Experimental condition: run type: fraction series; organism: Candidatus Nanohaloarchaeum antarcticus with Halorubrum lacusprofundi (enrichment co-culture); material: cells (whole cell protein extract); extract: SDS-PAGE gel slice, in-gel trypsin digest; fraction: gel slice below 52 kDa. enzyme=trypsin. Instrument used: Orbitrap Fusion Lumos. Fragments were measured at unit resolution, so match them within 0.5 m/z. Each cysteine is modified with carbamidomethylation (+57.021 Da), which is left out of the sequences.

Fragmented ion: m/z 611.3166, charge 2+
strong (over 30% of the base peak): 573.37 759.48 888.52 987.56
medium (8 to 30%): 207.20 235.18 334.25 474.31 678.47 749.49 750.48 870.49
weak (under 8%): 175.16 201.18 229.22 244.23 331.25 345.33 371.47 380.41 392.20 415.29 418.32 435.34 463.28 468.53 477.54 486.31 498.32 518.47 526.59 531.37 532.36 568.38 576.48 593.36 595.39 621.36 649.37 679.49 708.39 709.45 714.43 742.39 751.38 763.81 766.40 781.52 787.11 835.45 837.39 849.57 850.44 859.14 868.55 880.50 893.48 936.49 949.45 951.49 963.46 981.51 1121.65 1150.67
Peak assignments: 175.16 -> y1; 207.20 -> a2; 235.18 -> b2; 334.25 -> b3; 345.33 -> y3; 435.34 -> a4; 463.28 -> b4; 474.31 -> y4; 573.37 -> y5; 621.36 -> a5; 649.37 -> b5; 759.48 -> y6; 870.49 -> y7-H2O; 888.52 -> y7; 987.56 -> y8; 1150.67 -> y9
Match: AYVEWVEAVR (99%)
Modified residues: none | Formula: C57H84N14O16 | Calculated monoisotopic mass: 1220.6190 Da | Error: -0.3 ppm | Bond coverage: 8 of 9 | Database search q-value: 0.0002 | Precursor neutral mass: 1220.619 Da | Residues whose order the peaks leave open: A8-V9